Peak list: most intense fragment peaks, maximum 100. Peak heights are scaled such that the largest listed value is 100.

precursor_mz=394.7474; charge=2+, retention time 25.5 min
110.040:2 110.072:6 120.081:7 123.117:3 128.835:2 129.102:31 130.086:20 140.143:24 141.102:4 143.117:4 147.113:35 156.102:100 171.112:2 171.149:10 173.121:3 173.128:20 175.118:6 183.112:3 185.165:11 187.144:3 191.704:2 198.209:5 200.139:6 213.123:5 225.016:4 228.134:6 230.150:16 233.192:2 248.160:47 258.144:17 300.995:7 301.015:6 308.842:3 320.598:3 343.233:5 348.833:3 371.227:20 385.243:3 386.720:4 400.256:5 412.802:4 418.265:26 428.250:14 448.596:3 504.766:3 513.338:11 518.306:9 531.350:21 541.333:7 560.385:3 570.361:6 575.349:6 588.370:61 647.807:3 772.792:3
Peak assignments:
y1 +K 147.11
y2 +T 248.16
y4 +GI 418.27
y5 +L 531.35
y6 +G 588.37
b2 +K[Lactyl]G 258.14
b3 +L 371.23
b4 +G 428.25
b5 +I 541.33
y1-H2O 129.10
y1-NH3 130.09
y4-H2O 400.26
y5-H2O 513.34
y6-H2O 570.36
a1 173.13
a2 230.15
a3 343.23
int. GL-CO 143.12
int. GL 171.11
int. GLG 228.13
int. LGIT 385.24
Ranked matches:
- K[Lactyl]GLGITK 0.75
- something else 0.25
Neutral mass: 787.480 Da

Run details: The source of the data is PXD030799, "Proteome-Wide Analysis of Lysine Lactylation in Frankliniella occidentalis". The sample analysed here came from Frankliniella sp. BIOUG14947-G11. Recorded for this sample: material: whole insect; extract: anti-lactyllysine immunoaffinity enrichment. Digested with trypsin. Which instrument and fragmentation? Q Exactive HF and HCD.